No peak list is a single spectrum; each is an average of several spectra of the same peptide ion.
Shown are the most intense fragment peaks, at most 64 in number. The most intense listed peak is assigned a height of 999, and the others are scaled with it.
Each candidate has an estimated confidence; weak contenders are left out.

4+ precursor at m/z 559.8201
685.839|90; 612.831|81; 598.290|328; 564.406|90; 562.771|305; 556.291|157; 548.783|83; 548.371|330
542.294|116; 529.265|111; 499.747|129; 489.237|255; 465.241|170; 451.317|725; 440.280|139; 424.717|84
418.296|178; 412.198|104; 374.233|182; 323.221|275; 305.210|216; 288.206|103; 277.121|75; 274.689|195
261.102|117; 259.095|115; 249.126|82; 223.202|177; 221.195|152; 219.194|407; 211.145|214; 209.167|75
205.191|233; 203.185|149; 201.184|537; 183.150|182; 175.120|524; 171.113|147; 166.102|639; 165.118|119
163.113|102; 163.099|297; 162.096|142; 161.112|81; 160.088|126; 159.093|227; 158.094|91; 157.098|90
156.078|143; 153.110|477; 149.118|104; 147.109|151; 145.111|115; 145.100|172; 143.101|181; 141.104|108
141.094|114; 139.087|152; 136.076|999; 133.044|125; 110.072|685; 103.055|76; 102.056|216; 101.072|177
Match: [iTRAQ8plex]-HYQDEFAAIPLVPK[iTRAQ8plex] (probable)
Formula: C91[13C]14H162N24[15N]2O27
Theoretical neutral mass: 2235.2513 Da
Protein match: Cell division protein DedD (dedD, P09549)
Protein positions: 33-46
Species: Escherichia coli
Marked peaks: imm. Q 101.072; imm. E 102.056; imm. H 110.072; imm. Y 136.076; y2²⁺ 274.689; tag ion 305.210; b4²⁺ 424.717; y1 451.317; b5²⁺ 489.237; y2 548.371; b6²⁺ 562.771; b7²⁺ 598.290

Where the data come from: The biological source of the sample is Escherichia coli. Spectra were acquired by HCD fragmentation.